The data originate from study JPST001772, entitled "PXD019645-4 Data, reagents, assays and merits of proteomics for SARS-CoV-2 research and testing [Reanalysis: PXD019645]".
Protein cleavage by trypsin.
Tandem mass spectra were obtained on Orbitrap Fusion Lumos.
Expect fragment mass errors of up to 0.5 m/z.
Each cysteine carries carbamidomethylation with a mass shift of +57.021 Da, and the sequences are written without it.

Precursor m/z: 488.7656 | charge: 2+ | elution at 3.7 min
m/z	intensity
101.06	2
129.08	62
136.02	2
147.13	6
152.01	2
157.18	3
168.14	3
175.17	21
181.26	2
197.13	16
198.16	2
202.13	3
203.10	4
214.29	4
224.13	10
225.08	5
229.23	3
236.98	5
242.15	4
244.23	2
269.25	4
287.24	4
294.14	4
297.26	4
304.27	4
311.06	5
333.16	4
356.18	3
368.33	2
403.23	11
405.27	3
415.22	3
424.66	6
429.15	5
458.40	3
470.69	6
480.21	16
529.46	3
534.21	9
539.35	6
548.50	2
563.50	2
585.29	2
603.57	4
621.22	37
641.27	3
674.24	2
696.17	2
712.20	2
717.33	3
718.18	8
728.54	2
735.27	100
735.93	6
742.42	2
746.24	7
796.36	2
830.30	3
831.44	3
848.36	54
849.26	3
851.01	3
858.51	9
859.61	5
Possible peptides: {"KLNSMVER": "99%"}
PTMs: none; Chemical formula: C40H73N13O13S; Monoisotopic mass: 975.5172 Da; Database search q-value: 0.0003
Assigned peaks:
101.06	2	a1
129.08	62	?
136.02	2	?
147.13	6	?
152.01	2	?
157.18	3	?
168.14	3	?
175.17	21	y1
181.26	2	?
197.13	16	?
198.16	2	?
202.13	3	?
203.10	4	?
214.29	4	?
224.13	10	b2-H2O
225.08	5	?
229.23	3	?
236.98	5	?
242.15	4	b2
244.23	2	?
269.25	4	?
287.24	4	?
294.14	4	?
297.26	4	?
304.27	4	?
311.06	5	?
333.16	4	?
356.18	3	b3
368.33	2	?
403.23	11	y3
405.27	3	?
415.22	3	a4
424.66	6	?
429.15	5	?
458.40	3	?
470.69	6	?
480.21	16	?
529.46	3	?
534.21	9	y4
539.35	6	?
548.50	2	?
563.50	2	?
585.29	2	?
603.57	4	?
621.22	37	y5
641.27	3	?
674.24	2	?
696.17	2	?
712.20	2	?
717.33	3	y6-H2O
718.18	8	y6-NH3
728.54	2	?
735.27	100	y6
735.93	6	?
742.42	2	?
746.24	7	?
796.36	2	?
830.30	3	y7-H2O
831.44	3	y7-NH3
848.36	54	y7
849.26	3	y7 13C
851.01	3	?
858.51	9	?
859.61	5	?